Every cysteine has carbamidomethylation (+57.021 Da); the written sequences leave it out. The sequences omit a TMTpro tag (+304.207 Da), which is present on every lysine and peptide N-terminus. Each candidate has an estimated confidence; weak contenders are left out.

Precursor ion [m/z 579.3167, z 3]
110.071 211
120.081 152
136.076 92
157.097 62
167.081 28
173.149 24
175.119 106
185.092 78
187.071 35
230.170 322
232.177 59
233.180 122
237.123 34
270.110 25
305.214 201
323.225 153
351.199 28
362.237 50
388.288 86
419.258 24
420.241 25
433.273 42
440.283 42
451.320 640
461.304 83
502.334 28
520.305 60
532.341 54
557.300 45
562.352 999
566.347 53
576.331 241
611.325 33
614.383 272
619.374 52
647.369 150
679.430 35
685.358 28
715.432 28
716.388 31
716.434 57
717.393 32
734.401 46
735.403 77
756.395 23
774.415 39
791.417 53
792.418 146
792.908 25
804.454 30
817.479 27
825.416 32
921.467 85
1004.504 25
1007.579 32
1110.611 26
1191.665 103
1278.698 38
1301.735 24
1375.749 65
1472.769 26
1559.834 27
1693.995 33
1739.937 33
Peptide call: GVDASGETTYK (confidence 0.99)
Formula: C63[13C]14H124N14[15N]4O26
Calculated mass: 1734.9285 Da
Matched intensity: 33%
Cleavages seen: 9 of 10
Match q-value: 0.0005
Organism: Rattus norvegicus
Residues the ladder does not order: E7-T8
Annotated peaks: 451.320 [y1+], 614.383 [y2+], 715.432 [y3+], 362.237 [b1+], 461.304 [b2+], 576.331 [b3+], 647.369 [b4+], 734.401 [b5+], 791.417 [b6+], 716.388 [b5-H2O+], 619.374 [a4+], 136.076 [Imm-Y], 305.214 [cleaved tag]

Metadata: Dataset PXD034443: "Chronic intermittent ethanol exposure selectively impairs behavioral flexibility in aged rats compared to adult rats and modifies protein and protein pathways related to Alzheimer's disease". The sample derives from Rattus norvegicus. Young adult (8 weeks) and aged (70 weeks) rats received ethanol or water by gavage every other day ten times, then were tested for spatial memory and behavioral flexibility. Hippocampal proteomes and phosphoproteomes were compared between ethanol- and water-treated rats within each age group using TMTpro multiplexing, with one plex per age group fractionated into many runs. Sample details: material: hippocampus; time: young adult (8 weeks old at start); tmt mix: ethanol gavage and water gavage rats; fraction: 20. Digestion was done with trypsin. These spectra were measured on Q Exactive HF.